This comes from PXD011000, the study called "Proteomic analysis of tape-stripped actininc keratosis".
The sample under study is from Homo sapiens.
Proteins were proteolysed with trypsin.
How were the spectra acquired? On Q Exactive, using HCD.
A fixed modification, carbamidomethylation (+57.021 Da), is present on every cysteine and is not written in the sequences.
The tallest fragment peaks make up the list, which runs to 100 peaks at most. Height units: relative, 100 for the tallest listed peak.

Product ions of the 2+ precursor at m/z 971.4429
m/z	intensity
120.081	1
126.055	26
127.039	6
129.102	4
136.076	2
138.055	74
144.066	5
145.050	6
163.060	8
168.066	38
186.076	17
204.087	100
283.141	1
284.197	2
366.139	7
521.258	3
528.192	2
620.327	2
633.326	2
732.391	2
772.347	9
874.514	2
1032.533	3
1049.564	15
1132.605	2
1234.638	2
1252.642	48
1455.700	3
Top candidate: LGIYADVGN(HexNAc2Hex3)K, probability 90%
Precursor error: -0.7 ppm; Explained intensity: 82%; Protein's organism: Homo sapiens; Neutral mass: 1940.871 Da; Residues the ladder does not order: L1-I3, Y4-D6, G8-K10
Ions assigned:
mz,ion
129.102,y1-H2O
136.076,imm Y
138.055,HexNAc fragment
144.066,HexNAc fragment
168.066,HexNAc-2H2O
186.076,HexNAc-H2O
204.087,HexNAc
284.197,b3
366.139,HexHexNAc
528.192,Hex2HexNAc
633.326,b6
732.391,b7
1049.564,Y0
1252.642,Y1
1455.700,Y2